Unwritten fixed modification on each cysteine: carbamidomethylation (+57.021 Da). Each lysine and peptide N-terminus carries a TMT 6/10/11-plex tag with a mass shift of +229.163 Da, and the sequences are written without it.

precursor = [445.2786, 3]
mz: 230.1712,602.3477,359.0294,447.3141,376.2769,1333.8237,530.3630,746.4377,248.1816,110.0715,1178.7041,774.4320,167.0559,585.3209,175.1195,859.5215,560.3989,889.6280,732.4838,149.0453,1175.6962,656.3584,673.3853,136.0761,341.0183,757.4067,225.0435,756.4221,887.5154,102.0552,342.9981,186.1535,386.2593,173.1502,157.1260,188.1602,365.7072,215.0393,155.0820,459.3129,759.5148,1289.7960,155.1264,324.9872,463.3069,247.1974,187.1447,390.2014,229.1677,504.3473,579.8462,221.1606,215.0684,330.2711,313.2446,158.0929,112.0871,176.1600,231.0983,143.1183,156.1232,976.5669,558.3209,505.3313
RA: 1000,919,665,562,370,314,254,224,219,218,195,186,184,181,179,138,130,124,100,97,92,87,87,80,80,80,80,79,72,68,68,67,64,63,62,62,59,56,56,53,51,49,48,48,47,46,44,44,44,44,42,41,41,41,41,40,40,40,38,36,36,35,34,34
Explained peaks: y1 at 376.2769 | y2 at 447.3141 | y3 at 560.3989 | y5 at 732.4838 | b3 at 602.3477 | b4 at 673.3853 | b5 at 774.4320 | b6 at 887.5154 | b3-NH3 at 585.3209 | b4-NH3 at 656.3584 | b5-H2O at 756.4221 | b5-NH3 at 757.4067 | a5 at 746.4377 | a6 at 859.5215 | precursor at 1333.8237 | immonium R-NH3 at 112.0871 | cleaved tag at 230.1712
Likeliest peptide: RTDATIAK - near certain
PTMs: only the fixed ones | Calculated mass: 1332.8131 Da | Mass error: +0.7 ppm | Matched intensity: 53% | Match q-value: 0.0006 | Source protein: Histone-lysine N-methyltransferase 2A (KMT2A, Q03164) | Observed mass: 1332.814 Da | Stretches of unproven order: R1-D3

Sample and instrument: Taxon: Homo sapiens. Sample conditions: strain: iPSC line with NKX2-1 GFP and SFTPC tdTomato reporters; material: iPSC-derived alveolar epithelial type 2 cells; genotype: doxycycline-inducible KRAS G12D in AAVS1; extract: whole proteome; tmt mix: doxycycline vs vehicle. Peptides were produced with trypsin as the protease. Instrument used: Q Exactive HF-X. Fragment peaks have been charge-reduced to 1+ wherever their charge could be determined.